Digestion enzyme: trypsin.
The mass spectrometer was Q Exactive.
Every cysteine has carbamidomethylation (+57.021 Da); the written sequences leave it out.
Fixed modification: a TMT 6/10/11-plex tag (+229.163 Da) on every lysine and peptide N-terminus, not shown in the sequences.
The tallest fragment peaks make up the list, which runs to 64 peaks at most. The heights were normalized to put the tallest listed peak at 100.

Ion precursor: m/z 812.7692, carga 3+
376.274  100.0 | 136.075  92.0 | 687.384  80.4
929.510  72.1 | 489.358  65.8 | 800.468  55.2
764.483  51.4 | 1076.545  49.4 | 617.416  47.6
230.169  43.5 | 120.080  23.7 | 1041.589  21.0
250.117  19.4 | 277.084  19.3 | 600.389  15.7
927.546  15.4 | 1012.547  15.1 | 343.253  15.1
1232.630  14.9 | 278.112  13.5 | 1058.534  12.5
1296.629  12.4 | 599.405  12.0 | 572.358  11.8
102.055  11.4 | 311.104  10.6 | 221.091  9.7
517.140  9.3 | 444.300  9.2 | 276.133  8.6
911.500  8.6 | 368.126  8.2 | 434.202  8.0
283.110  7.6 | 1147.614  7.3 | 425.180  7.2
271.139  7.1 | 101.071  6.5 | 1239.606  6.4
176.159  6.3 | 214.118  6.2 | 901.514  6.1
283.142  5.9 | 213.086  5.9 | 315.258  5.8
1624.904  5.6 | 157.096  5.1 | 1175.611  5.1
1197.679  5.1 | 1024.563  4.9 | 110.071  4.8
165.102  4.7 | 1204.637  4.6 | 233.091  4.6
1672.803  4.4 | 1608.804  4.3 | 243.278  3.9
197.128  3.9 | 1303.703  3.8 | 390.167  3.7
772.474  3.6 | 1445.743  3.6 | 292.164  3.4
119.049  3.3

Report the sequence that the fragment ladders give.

The precursor at m/z 812.7692 with charge 3+ has a neutral mass of 2435.286 Da.

Reading the y ions from the C-terminus, with water plus a proton (19.018) as the start:
y1 376.274: +357.256 = K(+229.16)
y2 489.358: +113.084 = L/I
y3 617.416: +128.058 = Q
y4 764.483: +147.067 = F
y5 927.546: +163.063 = Y
y6 1041.589: +114.043 = N
y? 1197.679: +156.090 = a gap that fits R, or G + V (order open)
Gap from the last y ion to MH+: 1238.61 = residues not identified by this step

Beginning at a proton (1.007), read the b ions from the N-terminus:
b1 343.253: +342.246 = L/I with the terminal +229.16
b2 444.300: +101.047 = T
b3 572.358: +128.058 = Q
b4 687.384: +115.026 = D
b5 800.468: +113.084 = L/I
b6 929.510: +129.042 = E
b7 1076.545: +147.035 = M(+15.99)
b8 1239.606: +163.061 = Y
b9 1296.629: +57.023 = G
b? 1672.803: +376.174 = residues not identified by this step

The complement of y 1041.589 lies 99.08 from b 1296.629: V

Matched to ITQDLEM(ox)YGVNYFQIK, 2435.281 Da calc. Caveat: nothing in these steps tells L from I.

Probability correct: 0.99
Peak assignments:
* 101.071 = Q immonium
* 102.055 = E immonium
* 120.080 = F immonium
* 136.075 = Y immonium
* 157.096 = int. GV
* 214.118 = int. VN
* 221.091 = int. YG
* 230.169 = whole tag
* 250.117 = int. NY-CO
* 271.139 = int. GVN
* 276.133 = int. FQ
* 277.084 = int. EM(ox)
* 278.112 = int. NY
* 283.110 = int. M(ox)Y-CO
* 311.104 = int. M(ox)Y
* 315.258 = a1
* 343.253 = b1
* 368.126 = int. M(ox)YG
* 376.274 = y1
* 390.167 = int. LEM(ox)
* 425.180 = int. NYF
* 434.202 = int. YGVN
* 444.300 = b2
* 489.358 = y2
* 572.358 = b3
* 599.405 = y3-H2O
* 600.389 = y3-NH3
* 617.416 = y3
* 687.384 = b4
* 764.483 = y4
* 772.474 = a5
* 800.468 = b5
* 901.514 = a6
* 911.500 = b6-H2O
* 927.546 = y5
* 929.510 = b6
* 1012.547 = b7-CH4SO
* 1024.563 = y6-NH3
* 1041.589 = y6
* 1058.534 = b7-H2O
* 1076.545 = b7
* 1175.611 = b8-CH4SO
* 1197.679 = y8
* 1232.630 = b9-CH4SO
* 1239.606 = b8
* 1296.629 = b9
* 1445.743 = b11-CH4SO
* 1608.804 = b12-CH4SO
* 1672.803 = b12